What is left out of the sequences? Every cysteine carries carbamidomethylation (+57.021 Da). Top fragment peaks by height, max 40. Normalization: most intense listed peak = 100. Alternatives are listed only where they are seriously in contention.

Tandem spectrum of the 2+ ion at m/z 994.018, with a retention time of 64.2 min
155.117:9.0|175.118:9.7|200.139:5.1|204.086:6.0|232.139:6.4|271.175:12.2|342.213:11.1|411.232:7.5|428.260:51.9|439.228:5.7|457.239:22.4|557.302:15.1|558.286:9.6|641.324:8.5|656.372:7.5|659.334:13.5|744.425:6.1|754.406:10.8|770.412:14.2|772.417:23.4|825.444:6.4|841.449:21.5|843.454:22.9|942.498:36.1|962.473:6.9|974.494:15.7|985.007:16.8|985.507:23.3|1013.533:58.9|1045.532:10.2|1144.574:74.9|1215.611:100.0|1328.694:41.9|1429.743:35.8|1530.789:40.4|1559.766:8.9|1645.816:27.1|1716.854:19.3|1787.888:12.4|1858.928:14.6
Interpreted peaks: 175.118 is y1+; 200.139 is b2+; 232.139 is y2+; 271.175 is b3+; 342.213 is b4+; 411.232 is y4-NH3+; 428.260 is y4+; 439.228 is b5-H2O+; 457.239 is b5+; 557.302 is y5+; 558.286 is b6+; 641.324 is b7-H2O+; 656.372 is y6+; 659.334 is b7+; 744.425 is a8+; 754.406 is b8-H2O+; 770.412 is y7+; 772.417 is b8+; 825.444 is b9-H2O+; 841.449 is y8+; 843.454 is b9+; 942.498 is y9+; 974.494 is b10+; 985.007 is p-H2O++; 985.507 is p-NH3++; 1013.533 is y10+; 1045.532 is b11+; 1144.574 is y11+; 1215.611 is y12+; 1328.694 is y13+; 1429.743 is y14+; 1530.789 is y15+; 1559.766 is b16+; 1645.816 is y16+; 1716.854 is y17+; 1787.888 is y18+; 1858.928 is y19+
Candidate sequences:
- KAAADTTLAMATANVEPVGR [confident]
Modifications: none | Formula: C83H143N25O29S | Calculated mass: 1986.0204 Da | Precursor neutral mass: 1986.021 Da | Stretches of unproven order: P17-V18

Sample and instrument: Species listed for the study: Homo sapiens and Doryteuthis pealeii. Protease for the digest: trypsin. The peptide ions were fragmented by HCD; the mass spectrometer was Orbitrap Exploris 480.